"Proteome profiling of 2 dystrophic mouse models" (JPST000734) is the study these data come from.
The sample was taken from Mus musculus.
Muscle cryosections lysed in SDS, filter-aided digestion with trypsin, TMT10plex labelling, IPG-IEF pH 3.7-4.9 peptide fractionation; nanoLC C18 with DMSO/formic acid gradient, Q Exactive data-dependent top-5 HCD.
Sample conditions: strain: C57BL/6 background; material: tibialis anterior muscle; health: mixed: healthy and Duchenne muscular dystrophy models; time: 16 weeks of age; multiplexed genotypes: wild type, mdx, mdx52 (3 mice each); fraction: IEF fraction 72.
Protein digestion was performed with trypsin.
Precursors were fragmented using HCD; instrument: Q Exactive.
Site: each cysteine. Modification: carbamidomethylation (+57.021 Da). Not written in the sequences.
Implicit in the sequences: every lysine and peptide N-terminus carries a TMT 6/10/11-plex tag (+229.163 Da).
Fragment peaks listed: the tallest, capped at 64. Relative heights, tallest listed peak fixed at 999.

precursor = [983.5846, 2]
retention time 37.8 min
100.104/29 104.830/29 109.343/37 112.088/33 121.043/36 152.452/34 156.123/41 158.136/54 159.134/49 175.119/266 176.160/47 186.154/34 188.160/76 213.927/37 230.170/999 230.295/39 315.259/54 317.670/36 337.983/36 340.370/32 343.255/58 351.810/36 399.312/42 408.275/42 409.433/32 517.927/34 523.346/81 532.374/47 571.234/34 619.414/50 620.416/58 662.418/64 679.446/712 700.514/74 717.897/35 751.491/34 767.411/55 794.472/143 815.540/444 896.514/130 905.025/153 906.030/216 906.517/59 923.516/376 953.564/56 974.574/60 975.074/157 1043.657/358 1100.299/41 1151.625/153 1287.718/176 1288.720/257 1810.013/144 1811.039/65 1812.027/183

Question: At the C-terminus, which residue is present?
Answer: Residue: arginine (R).

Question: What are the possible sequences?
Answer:
1) LKDIDEDFKR 0.99

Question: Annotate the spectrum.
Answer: {"112.09": "immonium R-NH3", "175.12": "y1", "230.17": "intact tag", "315.26": "a1", "343.26": "b1", "532.37": "y2", "662.42": "y3-NH3", "679.45": "y3", "700.51": "b2", "717.90": "b8 2+", "794.47": "y4", "815.54": "b3", "923.52": "y5", "974.57": "precursor-H2O 2+", "975.07": "precursor-NH3 2+", "1043.66": "b5", "1151.63": "y7", "1287.72": "b7", "1288.72": "b7 M+1"}